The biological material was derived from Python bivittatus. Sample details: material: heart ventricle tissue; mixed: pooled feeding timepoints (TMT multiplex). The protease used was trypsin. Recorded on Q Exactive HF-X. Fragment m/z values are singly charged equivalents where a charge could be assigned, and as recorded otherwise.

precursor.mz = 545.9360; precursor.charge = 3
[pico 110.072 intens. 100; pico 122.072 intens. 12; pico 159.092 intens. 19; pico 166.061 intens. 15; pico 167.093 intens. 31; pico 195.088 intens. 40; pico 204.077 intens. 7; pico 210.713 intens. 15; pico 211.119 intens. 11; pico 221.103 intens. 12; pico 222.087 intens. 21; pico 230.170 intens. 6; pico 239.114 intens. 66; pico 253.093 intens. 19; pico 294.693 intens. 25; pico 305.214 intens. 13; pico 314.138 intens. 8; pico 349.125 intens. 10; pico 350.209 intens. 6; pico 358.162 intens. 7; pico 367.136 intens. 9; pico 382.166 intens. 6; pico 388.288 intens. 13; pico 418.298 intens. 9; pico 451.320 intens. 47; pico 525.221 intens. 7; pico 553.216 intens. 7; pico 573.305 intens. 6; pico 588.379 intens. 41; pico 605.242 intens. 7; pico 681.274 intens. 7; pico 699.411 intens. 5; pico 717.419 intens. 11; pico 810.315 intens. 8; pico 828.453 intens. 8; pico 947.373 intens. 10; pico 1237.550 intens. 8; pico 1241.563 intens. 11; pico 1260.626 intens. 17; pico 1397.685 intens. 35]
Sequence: THHDNWQEHK[TMTpro] [0.99]
Mods: a TMTpro tag on K10; Chemical formula: C65[13C]7H103N21[15N]2O21; Explained intensity: 66%; Bond coverage: 7 of 9; Protein's organism: Python bivittatus; Precursor neutral mass: 1634.786 Da; Order not shown by the fragments: T1-H2, W6-Q7
Peak assignments: [(110.072, "imm(H)"), (159.092, "imm(W)"), (211.119, "a2"), (221.103, "b2-H2O"), (239.114, "b2"), (253.093, "HD internal"), (294.693, "y2²⁺"), (305.214, "tag ion"), (350.209, "y3-H2O²⁺"), (358.162, "b3-H2O"), (367.136, "HDN internal"), (451.320, "y1"), (553.216, "HDNW internal"), (573.305, "y6²⁺"), (588.379, "y2"), (605.242, "b5"), (699.411, "y3-H2O"), (717.419, "y3"), (828.453, "y4-NH3"), (1260.626, "y7"), (1397.685, "y8")]